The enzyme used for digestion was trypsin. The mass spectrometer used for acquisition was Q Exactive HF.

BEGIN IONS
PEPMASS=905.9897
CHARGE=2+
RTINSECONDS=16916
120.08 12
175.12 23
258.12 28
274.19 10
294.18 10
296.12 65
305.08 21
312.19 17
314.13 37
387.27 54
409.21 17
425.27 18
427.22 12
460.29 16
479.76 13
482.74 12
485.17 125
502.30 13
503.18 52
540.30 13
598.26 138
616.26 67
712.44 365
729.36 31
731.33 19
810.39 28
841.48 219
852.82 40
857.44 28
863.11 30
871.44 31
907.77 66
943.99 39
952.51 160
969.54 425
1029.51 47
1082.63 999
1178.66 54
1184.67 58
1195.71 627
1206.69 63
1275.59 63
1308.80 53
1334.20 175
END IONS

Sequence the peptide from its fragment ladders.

Precursor m/z = 905.9897, charge = 2+, neutral mass = 1809.965 Da.

Here is the y series, read from the C-terminus and starting from water plus a proton (19.018):
y1 175.12: +156.10 = R
y2 274.19: +99.07 = V
y3 387.27: +113.08 = L/I
y4 502.30: +115.03 = D
y6 712.44: +210.14 = possibly L/I + P
y7 841.48: +129.04 = E
y8 969.54: +128.06 = Q
y9 1082.63: +113.09 = L/I
y10 1195.71: +113.08 = L/I
y11 1308.80: +113.09 = L/I
From the last y ion to the whole peptide (MH+): 502.17 = a gap that this step does not resolve

The b ladder begins at 1.007 (a proton) and is read from the N-terminus:
b? 305.08: +304.07 = a gap that this step does not resolve
b? 503.18: +198.10 = possibly P + T
b? 616.26: +113.08 = L/I
b? 729.36: +113.10 = L/I

Combined: [304.07][198.10]LLLQE[210.14]DLVR. These steps give only the mass of each gap. I and L are not distinguished.

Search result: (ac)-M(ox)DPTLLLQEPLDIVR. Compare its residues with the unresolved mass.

Gap 304.07 -> (ac)-M(ox)D (304.073)
Gap 198.10 -> PT (198.100)
Gap 210.14 -> PL (210.137)
Peptide mass: 1809.955 Da (calculated).

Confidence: 99%
Assigned peaks: y1 at 175.12, y2 at 274.19, int PTL-H2O at 294.18, int DPT-H2O at 296.12, b2 at 305.08, int PTL at 312.19, int DPT at 314.13, y3 at 387.27, int DPTL at 427.22, b4-H2O at 485.17, y4 at 502.30, b4 at 503.18, b5-H2O at 598.26, b5 at 616.26, y6 at 712.44, b6 at 729.36, y7 at 841.48, y8-NH3 at 952.51, y8 at 969.54, y9 at 1082.63, y10 at 1195.71, y11 at 1308.80